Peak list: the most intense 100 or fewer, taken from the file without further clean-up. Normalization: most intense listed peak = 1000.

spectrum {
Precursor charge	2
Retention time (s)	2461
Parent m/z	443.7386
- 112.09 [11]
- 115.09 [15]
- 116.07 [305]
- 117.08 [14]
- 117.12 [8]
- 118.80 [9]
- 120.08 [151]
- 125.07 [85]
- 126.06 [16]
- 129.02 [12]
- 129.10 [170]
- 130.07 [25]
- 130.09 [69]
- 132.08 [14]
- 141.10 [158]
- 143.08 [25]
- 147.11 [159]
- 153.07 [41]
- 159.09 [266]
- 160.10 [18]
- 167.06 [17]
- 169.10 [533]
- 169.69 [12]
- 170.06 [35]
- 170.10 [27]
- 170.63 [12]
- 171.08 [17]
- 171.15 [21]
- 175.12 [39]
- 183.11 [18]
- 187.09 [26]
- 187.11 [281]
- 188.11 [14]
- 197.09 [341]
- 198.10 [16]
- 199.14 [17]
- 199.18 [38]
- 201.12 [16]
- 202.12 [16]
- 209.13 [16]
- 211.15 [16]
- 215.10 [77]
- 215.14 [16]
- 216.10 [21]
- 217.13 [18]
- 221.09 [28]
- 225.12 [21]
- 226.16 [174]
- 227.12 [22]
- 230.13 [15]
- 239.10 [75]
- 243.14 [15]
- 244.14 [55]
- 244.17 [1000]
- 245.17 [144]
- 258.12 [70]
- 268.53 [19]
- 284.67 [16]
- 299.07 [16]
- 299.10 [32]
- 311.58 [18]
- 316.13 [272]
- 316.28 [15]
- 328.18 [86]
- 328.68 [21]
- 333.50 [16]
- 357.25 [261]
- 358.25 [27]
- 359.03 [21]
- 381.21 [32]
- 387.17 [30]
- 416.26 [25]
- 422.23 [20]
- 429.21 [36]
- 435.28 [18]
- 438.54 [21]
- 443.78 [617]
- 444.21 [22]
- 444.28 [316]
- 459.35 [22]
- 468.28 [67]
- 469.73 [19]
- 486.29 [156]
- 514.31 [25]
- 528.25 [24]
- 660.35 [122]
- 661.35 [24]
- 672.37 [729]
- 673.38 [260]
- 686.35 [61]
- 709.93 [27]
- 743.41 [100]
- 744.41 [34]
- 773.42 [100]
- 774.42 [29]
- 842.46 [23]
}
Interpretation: [Acetyl]-TAWELPK
Estimated probability: 99%
Other contenders: none found
Modified residues: acetylation on the N-terminus | Calculated monoisotopic mass: 885.4596 Da | Intensity explained: 61% | Cleavages seen: 6 of 6 | From protein: Mitogen-activated protein kinase 13 (MAPK13, O15264) | Position in protein: 17-23 | Taxon: Homo sapiens | Observed mass: 885.463 Da | Residues the ladder does not order: none
Peak labels:
244.17	y2
672.37	y5
197.09	b2-H2O
116.07	a1
187.11	a2
316.13	internal WE
159.09	imm(W)
357.25	y3
673.38	y5 isotope
226.16	y2-H2O
129.10	y1-H2O
147.11	y1
486.29	y4
245.17	y2 isotope
743.41	y6
328.18	y5-NH3++
215.10	b2
258.12	internal AW
130.09	y1-NH3
468.28	y4-H2O
429.21	internal WEL
744.41	y6 isotope
387.17	internal AWE
328.68	y5-NH3++ isotope
225.12	internal EL-H2O
160.10	imm(W) isotope
211.15	internal LP
215.14	internal EL-CO
198.10	b2-H2O isotope
243.14	internal EL
230.13	internal AW-CO
117.08	a1 isotope
188.11	a2 isotope

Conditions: Derived from Homo sapiens. Digestion of the proteins employed trypsin. Which fragmentation method? HCD.